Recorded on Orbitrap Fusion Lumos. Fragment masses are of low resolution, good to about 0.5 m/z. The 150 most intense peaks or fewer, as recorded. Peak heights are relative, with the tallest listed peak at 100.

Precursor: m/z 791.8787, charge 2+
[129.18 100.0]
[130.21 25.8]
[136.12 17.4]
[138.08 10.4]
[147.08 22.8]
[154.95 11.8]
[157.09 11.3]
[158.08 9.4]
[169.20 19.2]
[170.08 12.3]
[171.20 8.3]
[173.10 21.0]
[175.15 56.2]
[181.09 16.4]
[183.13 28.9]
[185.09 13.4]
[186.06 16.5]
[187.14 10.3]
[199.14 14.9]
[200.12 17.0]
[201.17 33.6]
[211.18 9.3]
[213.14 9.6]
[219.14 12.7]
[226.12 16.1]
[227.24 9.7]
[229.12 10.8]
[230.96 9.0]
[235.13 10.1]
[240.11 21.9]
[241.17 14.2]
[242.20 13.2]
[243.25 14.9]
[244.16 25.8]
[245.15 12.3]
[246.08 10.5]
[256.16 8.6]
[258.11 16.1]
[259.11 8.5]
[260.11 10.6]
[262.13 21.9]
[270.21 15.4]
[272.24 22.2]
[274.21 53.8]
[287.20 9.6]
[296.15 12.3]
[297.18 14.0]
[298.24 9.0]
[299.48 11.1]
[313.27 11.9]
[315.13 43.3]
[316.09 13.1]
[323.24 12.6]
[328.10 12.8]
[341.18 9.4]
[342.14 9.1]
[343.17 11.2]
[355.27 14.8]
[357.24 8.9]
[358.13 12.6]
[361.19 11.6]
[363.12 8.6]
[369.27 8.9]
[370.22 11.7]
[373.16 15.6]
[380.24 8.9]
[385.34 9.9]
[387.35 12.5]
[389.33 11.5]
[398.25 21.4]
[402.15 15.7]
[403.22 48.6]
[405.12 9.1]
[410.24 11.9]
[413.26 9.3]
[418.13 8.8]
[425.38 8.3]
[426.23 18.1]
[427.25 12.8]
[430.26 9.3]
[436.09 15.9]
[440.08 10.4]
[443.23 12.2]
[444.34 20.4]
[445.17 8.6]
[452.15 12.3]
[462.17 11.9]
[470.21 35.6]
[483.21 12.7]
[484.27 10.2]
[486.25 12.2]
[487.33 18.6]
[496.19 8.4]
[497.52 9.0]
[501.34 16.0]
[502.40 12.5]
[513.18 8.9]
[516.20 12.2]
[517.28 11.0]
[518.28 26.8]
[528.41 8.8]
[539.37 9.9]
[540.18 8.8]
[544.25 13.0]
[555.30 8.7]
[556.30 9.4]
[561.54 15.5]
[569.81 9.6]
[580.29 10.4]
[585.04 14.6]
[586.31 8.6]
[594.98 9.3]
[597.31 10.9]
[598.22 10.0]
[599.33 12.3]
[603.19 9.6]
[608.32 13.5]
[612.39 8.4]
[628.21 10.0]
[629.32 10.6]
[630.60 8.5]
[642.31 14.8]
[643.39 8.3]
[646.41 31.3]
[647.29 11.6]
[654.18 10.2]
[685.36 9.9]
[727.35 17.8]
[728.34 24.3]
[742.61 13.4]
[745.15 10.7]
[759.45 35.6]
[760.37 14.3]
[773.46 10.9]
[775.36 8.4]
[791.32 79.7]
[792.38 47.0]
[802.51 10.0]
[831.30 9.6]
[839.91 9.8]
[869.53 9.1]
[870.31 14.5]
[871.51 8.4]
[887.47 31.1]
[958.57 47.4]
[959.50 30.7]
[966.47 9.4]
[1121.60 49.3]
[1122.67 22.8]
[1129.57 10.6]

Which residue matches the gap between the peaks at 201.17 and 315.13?
Peak-to-peak difference 113.96; matches asparagine (N), residue mass 114.04.

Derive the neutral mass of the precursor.
In daltons, 1581.743, from (m/z − 1.00728) × 2.

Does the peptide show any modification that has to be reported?
Yes, list oxidation on M4.

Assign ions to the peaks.
175.15 y1, 274.21 y2, 403.22 y3, 518.28 y4, 646.41 y5, 759.45 y6, 887.47 y7, 958.57 y8, 1121.60 y9, 201.17 b2, 315.13 b3, 462.17 b4, 157.09 y1-H2O, 256.16 y2-H2O, 629.32 y5-NH3, 183.13 b2-H2O, 297.18 b3-H2O, 173.10 a2, 287.20 a3, 136.12 Y immonium, 647.29 y5 M+1, 760.37 y6 M+1, 959.50 y8 M+1, 1122.67 y9 M+1

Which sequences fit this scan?
AENM[Oxidation]YAQIKDEVR
Probability correct: 99%
Alternatives: none

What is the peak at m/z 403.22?
Ion y3 is the peak at m/z 403.22: the last 3 residues (EVR), charge 1+.

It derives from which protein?
Microtubule-actin cross-linking factor 1, isoforms 6/7 (Macf1, Q69ZZ9), residues 1787 to 1799.

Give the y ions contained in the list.
y1, y2, y3, y4, y5, y6, y7, y8 and y9.

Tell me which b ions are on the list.
b2, b3 and b4.